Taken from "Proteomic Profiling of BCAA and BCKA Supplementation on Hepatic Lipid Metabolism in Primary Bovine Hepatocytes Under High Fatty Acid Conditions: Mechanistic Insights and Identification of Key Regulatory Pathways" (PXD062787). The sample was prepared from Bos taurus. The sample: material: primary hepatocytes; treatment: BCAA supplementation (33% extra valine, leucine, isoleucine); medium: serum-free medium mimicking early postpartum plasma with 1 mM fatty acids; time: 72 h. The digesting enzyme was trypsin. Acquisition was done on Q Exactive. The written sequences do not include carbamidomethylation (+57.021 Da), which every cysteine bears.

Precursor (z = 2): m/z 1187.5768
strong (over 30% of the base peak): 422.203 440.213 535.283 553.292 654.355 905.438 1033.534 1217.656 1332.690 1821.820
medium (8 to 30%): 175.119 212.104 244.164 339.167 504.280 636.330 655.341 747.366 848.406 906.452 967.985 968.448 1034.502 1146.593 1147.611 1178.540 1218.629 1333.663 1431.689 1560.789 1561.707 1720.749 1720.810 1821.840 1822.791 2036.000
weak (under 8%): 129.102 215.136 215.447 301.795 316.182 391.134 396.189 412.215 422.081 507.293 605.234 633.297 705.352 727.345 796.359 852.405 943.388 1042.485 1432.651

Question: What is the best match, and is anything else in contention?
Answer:
#1 (pyro)-QVQTLTCEVDALKGTNESLER - 99%

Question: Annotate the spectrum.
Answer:
mz,ion
175.119,y1
339.167,b3
422.203,b4-H2O
440.213,b4
504.280,y4
535.283,b5-H2O
553.292,b5
636.330,b6-H2O
654.355,b6
747.366,y6
796.359,b7-H2O
848.406,y7
852.405,y15-NH3++
905.438,y8
967.985,y17++
1033.534,y9
1042.485,b9
1146.593,y10
1217.656,y11
1332.690,y12
1560.789,y14
1720.810,y15
1821.840,y16
2036.000,y18